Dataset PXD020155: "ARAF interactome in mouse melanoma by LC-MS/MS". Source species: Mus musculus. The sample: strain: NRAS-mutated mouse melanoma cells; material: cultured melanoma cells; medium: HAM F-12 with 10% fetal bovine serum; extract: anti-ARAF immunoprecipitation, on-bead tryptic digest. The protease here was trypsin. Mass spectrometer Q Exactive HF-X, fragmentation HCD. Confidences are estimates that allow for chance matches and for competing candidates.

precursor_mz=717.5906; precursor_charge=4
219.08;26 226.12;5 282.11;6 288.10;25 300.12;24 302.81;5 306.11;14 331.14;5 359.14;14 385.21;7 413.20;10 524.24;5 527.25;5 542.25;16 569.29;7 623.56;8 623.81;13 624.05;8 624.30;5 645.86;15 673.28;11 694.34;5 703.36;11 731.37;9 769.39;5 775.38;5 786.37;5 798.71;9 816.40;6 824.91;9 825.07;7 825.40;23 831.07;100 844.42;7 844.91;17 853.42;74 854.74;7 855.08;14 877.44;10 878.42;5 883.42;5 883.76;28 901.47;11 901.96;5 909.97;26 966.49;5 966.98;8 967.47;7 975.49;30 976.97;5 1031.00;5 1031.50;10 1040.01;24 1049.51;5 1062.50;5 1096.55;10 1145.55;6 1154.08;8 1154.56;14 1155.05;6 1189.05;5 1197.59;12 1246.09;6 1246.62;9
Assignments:
| m/z | ion |
|---|---|
| 219.08 | b2 |
| 282.11 | int. PSD-H2O |
| 288.10 | b3-H2O |
| 300.12 | int. PSD |
| 306.11 | b3 |
| 359.14 | b4-H2O |
| 413.20 | int. PSDL |
| 542.25 | int. PSDLE |
| 569.29 | y14³⁺ |
| 645.86 | y10²⁺ |
| 673.28 | int. PSDLEM |
| 703.36 | y11²⁺ |
| 731.37 | y18³⁺ |
| 816.40 | y13-NH3²⁺ |
| 824.91 | y13²⁺ |
| 831.07 | y21³⁺ |
| 844.42 | y14-H2O²⁺ |
| 844.91 | y14-NH3²⁺ |
| 853.42 | y14²⁺ |
| 854.74 | y22³⁺ |
| 855.08 | y22³⁺ M+1 |
| 883.76 | y23³⁺ |
| 909.97 | y15²⁺ |
| 966.49 | y16-H2O²⁺ |
| 966.98 | y16-H2O²⁺ M+1 |
| 975.49 | y16²⁺ |
| 1031.00 | y17-H2O²⁺ |
| 1031.50 | y17-H2O²⁺ M+1 |
| 1040.01 | y17²⁺ |
| 1096.55 | y18²⁺ |
| 1145.55 | y19-NH3²⁺ |
| 1189.05 | y20-NH3²⁺ |
| 1197.59 | y20²⁺ |
Peptide call: SMSAPSDLEMIGNEDLEFTRANQRR (99%)
PTMs: none; Precursor mass error: -0.2 ppm; Bond coverage: 12 of 24; Source protein: HECT domain E3 ubiquitin protein ligase 4 (Hectd4, E9Q2E4); Position in protein: 1528-1552; Organism: Mus musculus; Neutral mass: 2866.333 Da; Residues the ladder does not order: S1-M2, S6-D7, N13-E14, L16-R25